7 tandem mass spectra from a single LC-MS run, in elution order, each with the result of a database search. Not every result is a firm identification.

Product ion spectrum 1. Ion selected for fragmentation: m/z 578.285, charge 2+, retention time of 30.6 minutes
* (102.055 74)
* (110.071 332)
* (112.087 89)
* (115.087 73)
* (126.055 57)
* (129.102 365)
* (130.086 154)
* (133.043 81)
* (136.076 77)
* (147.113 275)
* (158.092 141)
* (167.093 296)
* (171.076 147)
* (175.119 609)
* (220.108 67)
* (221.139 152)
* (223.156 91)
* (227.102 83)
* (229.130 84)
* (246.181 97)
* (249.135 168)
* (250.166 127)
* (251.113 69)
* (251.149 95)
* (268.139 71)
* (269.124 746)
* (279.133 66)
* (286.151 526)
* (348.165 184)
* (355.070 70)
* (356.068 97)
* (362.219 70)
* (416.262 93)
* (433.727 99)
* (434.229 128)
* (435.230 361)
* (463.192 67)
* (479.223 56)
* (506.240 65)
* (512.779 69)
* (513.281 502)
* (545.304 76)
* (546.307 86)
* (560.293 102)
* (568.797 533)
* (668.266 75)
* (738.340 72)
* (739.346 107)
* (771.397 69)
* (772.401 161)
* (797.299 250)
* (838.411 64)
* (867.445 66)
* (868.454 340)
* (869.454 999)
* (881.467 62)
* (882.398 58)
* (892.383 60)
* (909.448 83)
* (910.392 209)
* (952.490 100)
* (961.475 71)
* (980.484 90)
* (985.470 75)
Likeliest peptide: H(cam)TDQEELVK
Probability: 50%
Competing matches: (cam)-HTDQEELVK (15%)
These differ only in where the modification sits.
Assigned peaks, assuming the first:
147.113  y1 +K
246.181  y2 +V
961.475  y8
668.266  b5
797.299  b6 +E
910.392  b7 +L
129.102  y1-H2O
130.086  y1-NH3
892.383  b7-H2O
167.093  a1
268.139  a2
882.398  a7
102.055  E immonium
110.071  H immonium

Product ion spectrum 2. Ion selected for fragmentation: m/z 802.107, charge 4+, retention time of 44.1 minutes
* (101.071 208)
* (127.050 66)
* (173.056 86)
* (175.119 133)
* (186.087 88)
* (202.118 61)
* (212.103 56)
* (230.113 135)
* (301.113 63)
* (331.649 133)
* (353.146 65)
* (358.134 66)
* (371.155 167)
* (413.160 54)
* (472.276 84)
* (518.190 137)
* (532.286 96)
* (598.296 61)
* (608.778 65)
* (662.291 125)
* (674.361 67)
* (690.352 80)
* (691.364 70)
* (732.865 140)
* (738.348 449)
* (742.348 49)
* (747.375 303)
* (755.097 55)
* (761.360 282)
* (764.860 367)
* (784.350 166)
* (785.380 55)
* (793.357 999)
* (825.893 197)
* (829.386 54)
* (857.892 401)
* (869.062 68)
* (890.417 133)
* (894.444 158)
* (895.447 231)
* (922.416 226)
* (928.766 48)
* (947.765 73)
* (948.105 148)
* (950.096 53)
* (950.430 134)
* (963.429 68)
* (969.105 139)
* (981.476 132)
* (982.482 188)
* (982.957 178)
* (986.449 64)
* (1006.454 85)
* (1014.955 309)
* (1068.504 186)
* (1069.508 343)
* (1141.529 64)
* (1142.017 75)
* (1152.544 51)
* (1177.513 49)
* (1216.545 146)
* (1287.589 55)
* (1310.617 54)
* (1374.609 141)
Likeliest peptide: GDQGPM(ox)GHQGPVGQEGEP(ox)GRP(ox)GSP(ox)GLP(ox)GM(ox)P(ox)GR
Probability: 25%
Competing matches: GDQGP(ox)MGHQGPVGQEGEP(ox)GRP(ox)GSP(ox)GLP(ox)GM(ox)P(ox)GR (10%)
These differ only in where the modification sits.
Assigned peaks, assuming the first:
175.119  y1 +R
662.291  y6
331.649  y6²⁺
764.860  y15²⁺
829.386  y16²⁺ +E
857.892  y17²⁺ +G
922.416  y18²⁺ +E
986.449  y19²⁺ +Q
1014.955  y20²⁺ +G
742.348  y22³⁺ +PV
1141.529  y23²⁺ +G
761.360  y23³⁺
950.096  y28³⁺
969.105  y29³⁺ +G
173.056  b2 +GD
301.113  b3 +Q
358.134  b4 +G
1177.513  b12
598.296  y6-CH4SO
732.865  y15-CH4SO²⁺
825.893  y17-CH4SO²⁺
890.417  y18-CH4SO²⁺
982.957  y20-CH4SO²⁺
1006.454  y20-NH3²⁺
371.155  int. P(ox)GSP(ox)
101.071  Q immonium
950.430  y28³⁺ M+1

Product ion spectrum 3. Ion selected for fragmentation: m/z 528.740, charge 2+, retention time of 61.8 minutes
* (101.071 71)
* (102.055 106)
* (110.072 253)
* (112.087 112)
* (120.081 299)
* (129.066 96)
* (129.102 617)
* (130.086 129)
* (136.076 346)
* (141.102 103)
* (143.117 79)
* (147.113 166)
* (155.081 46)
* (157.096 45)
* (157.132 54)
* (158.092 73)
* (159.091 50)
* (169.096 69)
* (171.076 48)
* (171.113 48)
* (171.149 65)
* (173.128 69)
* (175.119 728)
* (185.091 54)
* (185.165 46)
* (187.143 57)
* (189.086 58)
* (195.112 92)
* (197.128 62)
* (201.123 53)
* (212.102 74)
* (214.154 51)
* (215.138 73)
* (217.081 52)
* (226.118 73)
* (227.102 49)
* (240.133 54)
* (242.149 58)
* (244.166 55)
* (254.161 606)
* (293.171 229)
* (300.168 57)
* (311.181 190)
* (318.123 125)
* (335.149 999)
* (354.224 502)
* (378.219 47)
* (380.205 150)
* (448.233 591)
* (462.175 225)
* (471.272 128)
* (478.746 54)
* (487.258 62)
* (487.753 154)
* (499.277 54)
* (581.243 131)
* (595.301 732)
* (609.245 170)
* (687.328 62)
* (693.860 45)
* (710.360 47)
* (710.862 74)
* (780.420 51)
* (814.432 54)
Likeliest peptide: RPGC(triox)FLC(cam)R
Probability: 85%
Elemental formula: C42H69N15O13S2
Calculated monoisotopic mass: 1055.4641 Da
Protein: Peroxiredoxin-like 2A (Prxl2a, Q9CYH2)
Position in protein: 71-78
Assigned peaks:
175.119  y1 +R
335.149  y2 +C(cam)
448.233  y3 +L
595.301  y4 +F
254.161  b2 +RP
311.181  b3 +G
462.175  b4 +C(triox)
609.245  b5 +F
158.092  y1-NH3
318.123  y2-NH3
293.171  b3-H2O
155.081  int. PG
112.087  R-NH3 immonium
120.081  F immonium

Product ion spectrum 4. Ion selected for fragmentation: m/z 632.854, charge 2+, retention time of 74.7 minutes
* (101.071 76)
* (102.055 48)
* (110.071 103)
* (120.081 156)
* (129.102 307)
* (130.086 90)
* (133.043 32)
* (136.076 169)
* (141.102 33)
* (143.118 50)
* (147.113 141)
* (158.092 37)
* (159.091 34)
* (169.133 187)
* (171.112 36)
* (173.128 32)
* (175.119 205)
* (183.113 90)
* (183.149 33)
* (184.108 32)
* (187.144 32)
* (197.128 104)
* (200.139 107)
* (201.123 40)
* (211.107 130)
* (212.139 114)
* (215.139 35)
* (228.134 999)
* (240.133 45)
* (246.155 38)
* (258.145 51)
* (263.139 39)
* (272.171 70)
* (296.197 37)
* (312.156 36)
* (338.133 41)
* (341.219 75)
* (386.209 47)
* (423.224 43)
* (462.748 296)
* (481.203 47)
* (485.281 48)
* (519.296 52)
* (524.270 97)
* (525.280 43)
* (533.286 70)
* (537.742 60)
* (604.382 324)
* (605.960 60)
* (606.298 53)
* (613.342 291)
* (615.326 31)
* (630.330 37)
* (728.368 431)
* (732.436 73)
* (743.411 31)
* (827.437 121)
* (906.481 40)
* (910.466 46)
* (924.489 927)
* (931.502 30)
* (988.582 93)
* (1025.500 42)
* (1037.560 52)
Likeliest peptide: LNIPVN(deam)QVNPR
Probability: 98%
Elemental formula: C55H93N17O17
Calculated monoisotopic mass: 1263.6935 Da
Protein: Sodium/potassium-transporting ATPase subunit alpha-1 (Atp1a1, Q8VDN2)
Position in protein: 648-658
Assigned peaks:
175.119  y1 +R
272.171  y2 +P
485.281  y4 +VN
613.342  y5 +Q
728.368  y6 +N(deam)
827.437  y7 +V
924.489  y8 +P
462.748  y8²⁺
228.134  b2 +LN
341.219  b3 +I
158.092  y1-NH3
211.107  b2-NH3
200.139  a2
169.133  int. PV-CO
197.128  int. PV
312.156  int. PVN(deam)
101.071  Q immonium

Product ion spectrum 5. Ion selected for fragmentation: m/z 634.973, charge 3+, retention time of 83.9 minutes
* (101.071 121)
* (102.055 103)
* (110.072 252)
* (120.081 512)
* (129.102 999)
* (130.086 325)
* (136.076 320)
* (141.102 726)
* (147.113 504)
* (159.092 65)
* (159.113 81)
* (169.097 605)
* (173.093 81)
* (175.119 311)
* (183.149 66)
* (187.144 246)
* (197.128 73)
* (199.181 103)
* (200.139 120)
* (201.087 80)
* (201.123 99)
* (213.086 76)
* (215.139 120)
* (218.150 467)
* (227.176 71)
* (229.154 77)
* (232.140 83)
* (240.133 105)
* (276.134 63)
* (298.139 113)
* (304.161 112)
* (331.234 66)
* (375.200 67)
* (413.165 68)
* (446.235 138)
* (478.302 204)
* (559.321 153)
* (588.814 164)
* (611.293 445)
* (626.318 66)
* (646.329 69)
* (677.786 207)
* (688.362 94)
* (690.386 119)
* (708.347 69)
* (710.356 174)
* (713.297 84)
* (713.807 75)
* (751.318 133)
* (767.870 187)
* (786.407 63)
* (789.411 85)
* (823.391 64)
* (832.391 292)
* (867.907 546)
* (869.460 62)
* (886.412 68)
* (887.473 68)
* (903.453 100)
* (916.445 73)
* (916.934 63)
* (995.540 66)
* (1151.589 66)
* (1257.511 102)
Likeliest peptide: APAEDQDC(cam)GRLPDFIAK
Probability: 99%
Elemental formula: C81H127N23O28S
Calculated monoisotopic mass: 1901.8942 Da
Protein: Sortilin (Sort1, Q6PHU5)
Position in protein: 77-93
Assigned peaks:
147.113  y1 +K
218.150  y2 +A
331.234  y3 +I
478.302  y4 +F
690.386  y6 +PD
588.814  y10²⁺
646.329  y11²⁺ +D
710.356  y12²⁺ +Q
767.870  y13²⁺ +D
832.391  y14²⁺ +E
867.907  y15²⁺ +A
916.445  y16²⁺ +P
611.293  y16³⁺
169.097  b2 +AP
240.133  b3 +A
129.102  y1-H2O
130.086  y1-NH3
200.139  y2-H2O
201.123  y2-NH3
823.391  y14-H2O²⁺
141.102  a2
173.093  int. AE-CO
201.087  int. AE
213.086  int. PD
298.139  int. PAE
413.165  int. PAED
101.071  Q immonium
102.055  E immonium
120.081  F immonium

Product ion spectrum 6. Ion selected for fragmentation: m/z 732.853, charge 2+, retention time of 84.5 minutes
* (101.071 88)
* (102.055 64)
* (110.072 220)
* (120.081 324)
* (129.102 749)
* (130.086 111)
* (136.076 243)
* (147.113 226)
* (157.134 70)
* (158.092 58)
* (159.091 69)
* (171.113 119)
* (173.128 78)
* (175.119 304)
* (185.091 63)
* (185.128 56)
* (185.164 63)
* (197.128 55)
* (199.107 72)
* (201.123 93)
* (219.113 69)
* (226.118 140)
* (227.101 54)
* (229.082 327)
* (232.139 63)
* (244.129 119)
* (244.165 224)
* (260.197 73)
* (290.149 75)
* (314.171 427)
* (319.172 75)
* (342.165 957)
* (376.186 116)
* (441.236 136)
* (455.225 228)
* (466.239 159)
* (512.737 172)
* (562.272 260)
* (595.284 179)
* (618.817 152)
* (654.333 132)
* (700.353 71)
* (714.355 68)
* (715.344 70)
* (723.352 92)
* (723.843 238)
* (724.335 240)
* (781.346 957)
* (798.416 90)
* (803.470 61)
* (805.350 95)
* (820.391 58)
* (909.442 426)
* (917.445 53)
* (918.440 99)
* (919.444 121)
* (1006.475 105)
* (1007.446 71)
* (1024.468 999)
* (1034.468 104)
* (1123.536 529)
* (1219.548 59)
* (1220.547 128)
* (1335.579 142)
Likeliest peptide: (fo)-EALVDKGEEFSGR
Probability: 90%
Elemental formula: C62H97N17O24
Calculated monoisotopic mass: 1463.6892 Da
Protein: Cytochrome P450 2F2 (Cyp2f2, P33267)
Position in protein: 86-98
Assigned peaks:
175.119  y1 +R
232.139  y2 +G
319.172  y3 +S
466.239  y4 +F
595.284  y5 +E
781.346  y7 +GE
909.442  y8 +K
455.225  y8²⁺
1024.468  y9 +D
512.737  y9²⁺
1123.536  y10 +V
562.272  y10²⁺
618.817  y11²⁺ +L
654.333  y12²⁺ +A
229.082  b2 +(fo)-EA
342.165  b3 +L
441.236  b4 +V
158.092  y1-NH3
1007.446  y9-NH3
314.171  a3
723.843  precursor-H2O²⁺
157.134  int. AL-CO
185.128  int. AL
244.129  int. DK
102.055  E immonium
120.081  F immonium

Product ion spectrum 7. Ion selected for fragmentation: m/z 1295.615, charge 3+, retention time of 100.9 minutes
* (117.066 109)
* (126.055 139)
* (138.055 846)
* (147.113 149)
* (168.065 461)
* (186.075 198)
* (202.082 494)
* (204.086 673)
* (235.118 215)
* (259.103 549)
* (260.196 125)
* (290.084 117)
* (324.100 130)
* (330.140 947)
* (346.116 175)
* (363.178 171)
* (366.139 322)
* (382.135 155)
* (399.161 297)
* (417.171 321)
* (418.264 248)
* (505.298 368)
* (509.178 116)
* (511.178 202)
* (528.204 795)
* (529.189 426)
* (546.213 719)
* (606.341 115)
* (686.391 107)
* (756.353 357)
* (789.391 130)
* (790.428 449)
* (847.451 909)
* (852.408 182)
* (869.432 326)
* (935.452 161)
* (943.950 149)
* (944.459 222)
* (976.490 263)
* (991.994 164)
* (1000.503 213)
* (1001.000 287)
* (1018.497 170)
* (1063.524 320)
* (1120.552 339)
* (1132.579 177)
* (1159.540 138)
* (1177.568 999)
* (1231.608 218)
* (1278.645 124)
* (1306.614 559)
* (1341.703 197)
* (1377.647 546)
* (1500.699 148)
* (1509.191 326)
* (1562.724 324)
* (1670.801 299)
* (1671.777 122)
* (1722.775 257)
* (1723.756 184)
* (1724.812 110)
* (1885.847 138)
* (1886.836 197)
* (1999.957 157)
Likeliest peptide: (cam)-SGGASEPLLPHQPSLETQLYC(cam)GQAEGGSEGPSTSGTLK
Probability: 65%
Assigned peaks:
147.113  y1 +K
260.196  y2 +L
418.264  y4 +GT
505.298  y5 +S
606.341  y6 +T
790.428  y8 +PS
847.451  y9 +G
976.490  y10 +E
1063.524  y11 +S
1120.552  y12 +G
1177.568  y13 +G
1306.614  y14 +E
1377.647  y15 +A
1562.724  y17 +GQ
1722.775  y18 +C(cam)
1885.847  y19 +Y
202.082  b2 +(cam)-SG
259.103  b3 +G
330.140  b4 +A
417.171  b5 +S
546.213  b6 +E
756.353  b8 +PL
869.432  b9 +L
1231.608  b12 +PHQ
943.950  b18²⁺
1000.503  b19²⁺ +L
1159.540  y13-H2O
399.161  b5-H2O
528.204  b6-H2O
935.452  b18-NH3²⁺
991.994  b19-NH3²⁺
117.066  a1
235.118  int. PH
324.100  int. YC(cam)
346.116  int. C(cam)GQ
363.178  int. PHQ
509.178  int. YC(cam)GQ
944.459  b18²⁺ M+1
1001.000  b19²⁺ M+1
1886.836  y19 M+1

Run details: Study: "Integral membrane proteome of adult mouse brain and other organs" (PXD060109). Material from Mus musculus was analysed. Sample details: genotype: wild type; material: lung; extract: integral membrane fraction (carbonate-extracted); time: adult. The sample was digested using trypsin.